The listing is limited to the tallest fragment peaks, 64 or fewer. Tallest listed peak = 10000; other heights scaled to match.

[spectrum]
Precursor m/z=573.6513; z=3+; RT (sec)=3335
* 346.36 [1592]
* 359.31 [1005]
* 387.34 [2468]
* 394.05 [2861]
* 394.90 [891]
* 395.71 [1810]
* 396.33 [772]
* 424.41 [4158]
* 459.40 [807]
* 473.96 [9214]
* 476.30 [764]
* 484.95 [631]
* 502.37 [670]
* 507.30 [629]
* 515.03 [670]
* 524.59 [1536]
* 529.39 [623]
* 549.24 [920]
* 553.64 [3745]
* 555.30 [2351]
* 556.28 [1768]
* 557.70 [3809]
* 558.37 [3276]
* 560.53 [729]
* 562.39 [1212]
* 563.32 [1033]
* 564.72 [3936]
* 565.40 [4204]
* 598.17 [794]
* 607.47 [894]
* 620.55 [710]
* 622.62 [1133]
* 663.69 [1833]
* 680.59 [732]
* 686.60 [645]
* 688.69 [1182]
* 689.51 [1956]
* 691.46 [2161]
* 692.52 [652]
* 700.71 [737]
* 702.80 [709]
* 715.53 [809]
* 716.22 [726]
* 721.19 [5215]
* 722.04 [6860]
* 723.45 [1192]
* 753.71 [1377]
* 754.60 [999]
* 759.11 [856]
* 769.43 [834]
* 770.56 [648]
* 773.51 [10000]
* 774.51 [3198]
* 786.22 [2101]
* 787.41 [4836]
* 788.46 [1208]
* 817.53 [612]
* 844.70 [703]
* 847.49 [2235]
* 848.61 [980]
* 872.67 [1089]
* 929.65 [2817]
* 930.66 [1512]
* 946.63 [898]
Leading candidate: HVSPAGAAVGVPLSDTLK (prob. 99%)
Formula: C76H127N21O24 | Calculated mass: 1717.9363 Da | Precursor mass error: -2.4 ppm | Organism: Clostridioides difficile | Precursor neutral mass: 1717.932 Da | Order not shown by the fragments: H1-G6, P12-S14, D15-L17
Explained peaks:
ion	m/z
b8(2+)	346.36
b9(2+)	395.71
b10(2+)	424.41
y4-NH3	459.40
b11(2+)	473.96
y4	476.30
y10(2+)	515.03
b6	549.24
b7	620.55
b14(2+)	622.62
b8	691.46
b8 iso1	692.52
y7	773.51
y7 iso1	774.51
b17(2+)	787.41
b10	847.49
b10 iso1	848.61
y8	872.67
y9	929.65
y9 iso1	930.66
b11	946.63

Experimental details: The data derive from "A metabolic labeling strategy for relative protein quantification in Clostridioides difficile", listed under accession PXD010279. Species sampled: Clostridioides difficile 630. The study establishes 15N metabolic labeling for relative protein quantification in Clostridioides difficile 630Δerm. Cytosolic proteomes of cells grown in complex medium (BHI) and two minimal media (CDMM, CDCM), harvested in late exponential and early stationary phase in biological triplicates, were spiked with a 15N-labelled heavy standard and compared with label-free quantification (NSAF, LFQ). Experimental condition: strain: 630Δerm; material: cells; extract: cytosolic protein fraction; medium: brain heart infusion (BHI) complex medium; time: late exponential phase; internal standard: 15N-labelled cells grown on 15N-CDCM. Digest: trypsin. Spectra were recorded on LTQ Orbitrap Velos using CID fragmentation. Low-resolution MS/MS; allow 0.5 m/z on fragment masses.